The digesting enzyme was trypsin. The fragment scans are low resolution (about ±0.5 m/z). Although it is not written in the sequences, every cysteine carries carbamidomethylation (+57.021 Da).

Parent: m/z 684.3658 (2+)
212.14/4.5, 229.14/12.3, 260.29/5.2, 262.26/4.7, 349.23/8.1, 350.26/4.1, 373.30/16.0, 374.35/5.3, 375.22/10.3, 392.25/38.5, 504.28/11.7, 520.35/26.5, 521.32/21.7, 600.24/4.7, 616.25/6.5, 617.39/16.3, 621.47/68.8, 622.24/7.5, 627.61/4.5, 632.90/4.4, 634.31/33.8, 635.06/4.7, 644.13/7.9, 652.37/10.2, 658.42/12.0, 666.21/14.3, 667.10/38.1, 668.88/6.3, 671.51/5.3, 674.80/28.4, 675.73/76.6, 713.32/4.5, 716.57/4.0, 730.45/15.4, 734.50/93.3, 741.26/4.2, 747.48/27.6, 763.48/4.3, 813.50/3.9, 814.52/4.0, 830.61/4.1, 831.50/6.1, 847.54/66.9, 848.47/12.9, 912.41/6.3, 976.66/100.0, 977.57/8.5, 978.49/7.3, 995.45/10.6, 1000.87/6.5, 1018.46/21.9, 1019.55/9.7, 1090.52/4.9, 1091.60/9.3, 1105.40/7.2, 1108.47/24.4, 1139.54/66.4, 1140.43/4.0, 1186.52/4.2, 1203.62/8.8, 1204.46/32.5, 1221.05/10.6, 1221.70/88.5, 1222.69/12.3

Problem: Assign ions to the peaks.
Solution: y2 at 260.29, y3 at 373.30, y4 at 520.35, y5 at 621.47, y6 at 734.50, y7 at 847.54, y8 at 976.66, y9 at 1139.54, y10(2+) at 627.61, b2 at 229.14, b3 at 392.25, b5 at 634.31, b6 at 747.48, b7 at 848.47, b8 at 995.45, b9 at 1108.47, b10 at 1221.70, y6-H2O at 716.57, b2-NH3 at 212.14, b3-NH3 at 375.22, b4-NH3 at 504.28, b5-H2O at 616.25, b5-NH3 at 617.39, b6-NH3 at 730.45, b7-NH3 at 831.50, b9-H2O at 1090.52, b9-NH3 at 1091.60, b10-H2O at 1203.62, p-H2O(2+) at 675.73, y3 13C at 374.35, y8 13C at 977.57, y9 13C at 1140.43, b10 13C at 1222.69

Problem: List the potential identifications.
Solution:
* NNYEILTM(+15.99)LLK 0.99

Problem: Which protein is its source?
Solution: Short transient receptor potential channel 1 (Trpc1, Q61056, Mus musculus), residues 170 to 180 (shared; other genes: 2).

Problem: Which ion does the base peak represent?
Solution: It is y8 at m/z 976.66: the last 8 residues (EILTMLLK), charge 1+.

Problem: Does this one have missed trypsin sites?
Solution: Missed cleavages: none.